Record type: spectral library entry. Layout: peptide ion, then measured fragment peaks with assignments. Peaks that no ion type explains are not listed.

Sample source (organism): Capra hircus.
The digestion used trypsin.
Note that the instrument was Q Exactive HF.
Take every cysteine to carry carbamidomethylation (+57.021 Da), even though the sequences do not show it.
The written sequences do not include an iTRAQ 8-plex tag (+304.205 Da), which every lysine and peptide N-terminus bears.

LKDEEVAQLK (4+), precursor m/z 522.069
101.071 15 Imm-Q
102.055 15 Imm-E
200.103 8 AQ internal
245.075 5 DE internal
305.208 15 intact tag
390.295 3 a(1)
418.292 15 b(1)
425.798 27 b(2)^2
451.314 53 y(1)
483.311 54 b(3)^2
547.833 43 b(4)^2
564.398 21 y(2)
612.354 100 b(5)^2
661.888 23 b(6)^2
675.431 10 y(3)-NH3
692.457 3 y(3)
697.406 10 b(7)^2
763.486 3 y(4)
806.413 3 KDEE internal
ID confidence: 0.99